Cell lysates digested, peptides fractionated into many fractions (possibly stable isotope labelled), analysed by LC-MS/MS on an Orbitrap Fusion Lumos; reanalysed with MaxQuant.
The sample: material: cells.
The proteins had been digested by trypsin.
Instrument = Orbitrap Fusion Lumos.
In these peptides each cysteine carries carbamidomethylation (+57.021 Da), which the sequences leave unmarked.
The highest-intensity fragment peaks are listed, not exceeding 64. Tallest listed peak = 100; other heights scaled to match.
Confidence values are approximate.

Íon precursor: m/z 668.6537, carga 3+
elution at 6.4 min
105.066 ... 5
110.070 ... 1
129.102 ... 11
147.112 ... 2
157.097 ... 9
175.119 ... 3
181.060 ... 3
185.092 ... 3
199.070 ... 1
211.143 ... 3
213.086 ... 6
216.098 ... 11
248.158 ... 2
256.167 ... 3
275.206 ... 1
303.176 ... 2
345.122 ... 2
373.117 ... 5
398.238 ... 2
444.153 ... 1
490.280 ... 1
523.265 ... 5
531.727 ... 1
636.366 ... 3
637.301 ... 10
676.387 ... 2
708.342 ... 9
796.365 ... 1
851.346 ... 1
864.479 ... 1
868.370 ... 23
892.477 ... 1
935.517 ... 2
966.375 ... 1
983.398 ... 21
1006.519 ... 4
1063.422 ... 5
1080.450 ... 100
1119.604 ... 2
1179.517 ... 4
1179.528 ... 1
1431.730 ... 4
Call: SQNGGEPDFHAVEPYTKK (prob. 90%)
Modified residues: none; Elemental formula: C88H130N24O30; Calculated mass: 2002.9385 Da; Precursor error: +0.4 ppm; Cleavages seen: 7 of 17; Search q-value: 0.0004
Interpreted peaks:
immonium H: 110.070
y1-H2O: 129.102
y1: 147.112
b2-NH3: 199.070
b2: 216.098
y2: 275.206
y5: 636.366
y7: 864.479
y8: 935.517
y12: 1431.730